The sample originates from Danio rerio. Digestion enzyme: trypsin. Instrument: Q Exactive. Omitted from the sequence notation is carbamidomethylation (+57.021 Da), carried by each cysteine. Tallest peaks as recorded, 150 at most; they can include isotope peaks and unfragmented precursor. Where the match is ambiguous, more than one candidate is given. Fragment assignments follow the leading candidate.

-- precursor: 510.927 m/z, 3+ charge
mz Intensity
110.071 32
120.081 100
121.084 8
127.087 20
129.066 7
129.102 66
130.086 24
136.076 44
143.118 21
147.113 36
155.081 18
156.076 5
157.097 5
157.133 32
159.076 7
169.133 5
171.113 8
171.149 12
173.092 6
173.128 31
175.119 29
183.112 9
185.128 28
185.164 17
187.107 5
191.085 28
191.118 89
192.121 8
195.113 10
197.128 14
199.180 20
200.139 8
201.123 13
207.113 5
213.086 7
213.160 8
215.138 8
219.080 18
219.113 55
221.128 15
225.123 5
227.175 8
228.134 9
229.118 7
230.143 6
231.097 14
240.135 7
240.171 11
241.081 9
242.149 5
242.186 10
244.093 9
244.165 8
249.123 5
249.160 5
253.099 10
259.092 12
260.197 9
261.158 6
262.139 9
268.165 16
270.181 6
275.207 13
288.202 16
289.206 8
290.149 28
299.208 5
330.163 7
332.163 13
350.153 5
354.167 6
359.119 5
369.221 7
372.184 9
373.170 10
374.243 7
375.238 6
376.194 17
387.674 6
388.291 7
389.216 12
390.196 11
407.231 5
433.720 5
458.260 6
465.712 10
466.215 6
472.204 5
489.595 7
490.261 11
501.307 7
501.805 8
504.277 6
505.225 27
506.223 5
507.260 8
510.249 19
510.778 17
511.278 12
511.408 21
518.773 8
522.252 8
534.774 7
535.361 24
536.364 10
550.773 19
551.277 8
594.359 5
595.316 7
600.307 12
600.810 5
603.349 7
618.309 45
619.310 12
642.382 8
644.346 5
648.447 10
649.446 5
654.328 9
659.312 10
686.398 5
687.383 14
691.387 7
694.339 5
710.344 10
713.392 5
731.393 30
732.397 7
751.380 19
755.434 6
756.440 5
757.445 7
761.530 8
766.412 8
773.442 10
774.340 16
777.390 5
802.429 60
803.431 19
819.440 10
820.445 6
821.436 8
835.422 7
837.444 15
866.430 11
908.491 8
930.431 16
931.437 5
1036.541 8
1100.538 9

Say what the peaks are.
147.113 is y1+ +K, 260.197 is y2+ +L, 407.231 is y3+ +M[+15.9949], 522.252 is y4+ +D, 659.312 is y5+ +H, 330.163 is y5++, 774.340 is y6+ +D, 387.674 is y6++, 930.431 is y8+ +GV, 1100.538 is y10+ +GL, 550.773 is y10++, 600.307 is y11++ +V, 219.080 is b2+ +M[+15.9949]A, 332.163 is b3+ +L, 129.102 is y1-H2O+, 130.086 is y1-NH3+, 242.186 is y2-H2O+, 458.260 is y4-CH4SO+, 505.225 is y4-NH3+, 595.316 is y5-CH4SO+, 710.344 is y6-CH4SO+, 866.430 is y8-CH4SO+, 1036.541 is y10-CH4SO+, 518.773 is y10-CH4SO++, 155.081 is b2-CH4SO+, 268.165 is b3-CH4SO+, 594.359 is b7-CH4SO+, 191.085 is a2+, 489.595 is precursor-CH4SO+++, 110.071 is H immonium, 551.277 is y10++ iso1, 600.810 is y11++ iso1, 931.437 is y8+ iso1

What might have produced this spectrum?
M[+15.9949]ALVGLGVDHDM[+15.9949]LK
Certainty: 99%
Another precursor seems to contribute: AFAIIDQDK (2+), giving 219.113 is b2+, 262.139 is y2+, 290.149 is b3+, 390.196 is y3+, 618.309 is y5+, 731.393 is y6+, 802.429 is y7+